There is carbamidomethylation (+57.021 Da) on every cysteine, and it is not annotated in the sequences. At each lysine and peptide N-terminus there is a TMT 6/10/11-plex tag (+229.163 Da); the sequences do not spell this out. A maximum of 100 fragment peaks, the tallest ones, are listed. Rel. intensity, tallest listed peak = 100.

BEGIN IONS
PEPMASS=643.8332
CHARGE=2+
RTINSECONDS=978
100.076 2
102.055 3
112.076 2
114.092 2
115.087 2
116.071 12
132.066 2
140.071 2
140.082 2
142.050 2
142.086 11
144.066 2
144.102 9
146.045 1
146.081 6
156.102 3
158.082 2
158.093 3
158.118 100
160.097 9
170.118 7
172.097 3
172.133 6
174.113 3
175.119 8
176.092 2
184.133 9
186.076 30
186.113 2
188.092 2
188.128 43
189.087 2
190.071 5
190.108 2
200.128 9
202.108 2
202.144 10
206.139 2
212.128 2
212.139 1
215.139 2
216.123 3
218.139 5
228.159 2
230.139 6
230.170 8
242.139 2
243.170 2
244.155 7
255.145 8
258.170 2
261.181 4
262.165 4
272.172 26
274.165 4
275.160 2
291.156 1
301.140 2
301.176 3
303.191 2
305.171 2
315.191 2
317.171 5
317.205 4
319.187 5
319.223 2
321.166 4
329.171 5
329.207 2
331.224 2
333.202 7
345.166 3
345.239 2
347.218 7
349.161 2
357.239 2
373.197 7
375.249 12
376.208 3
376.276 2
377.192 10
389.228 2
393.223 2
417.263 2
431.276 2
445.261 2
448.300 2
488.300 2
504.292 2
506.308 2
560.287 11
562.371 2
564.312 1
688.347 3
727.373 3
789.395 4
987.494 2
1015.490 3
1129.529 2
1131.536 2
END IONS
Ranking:
  SQDQTPEPR (confidence 0.90)
Modified residues: only the fixed ones | Elemental formula: C50[13C]4H88N15[15N]O20 | Calculated monoisotopic mass: 1285.6465 Da | Bonds covered: 7 of 8 | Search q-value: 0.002 | Stretches of unproven order: P6-E7
Assignments: imm. E at 102.055, y1-NH3+ at 158.093, y1+ at 175.119, tag ion at 230.170, y2-NH3+ at 255.145, y2+ at 272.172, y5-H2O++ at 291.156, b1+ at 317.205, a2+ at 417.263, b2+ at 445.261, b3+ at 560.287, b4+ at 688.347, y6+ at 727.373, b5+ at 789.395, a7+ at 987.494, b7+ at 1015.490

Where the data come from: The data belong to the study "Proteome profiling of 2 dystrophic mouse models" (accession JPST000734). Sampled organism(s): Mus musculus. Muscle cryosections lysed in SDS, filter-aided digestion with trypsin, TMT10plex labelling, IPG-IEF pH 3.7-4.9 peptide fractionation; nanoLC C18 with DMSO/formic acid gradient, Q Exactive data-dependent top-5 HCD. Recorded for this sample: strain: C57BL/6 background; material: tibialis anterior muscle; health: mixed: healthy and Duchenne muscular dystrophy models; time: 16 weeks of age; multiplexed genotypes: wild type, mdx, mdx52 (3 mice each); fraction: IEF fraction 34. Enzymatic digestion was performed using trypsin. Peptides were fragmented with HCD and the spectra were recorded on Q Exactive.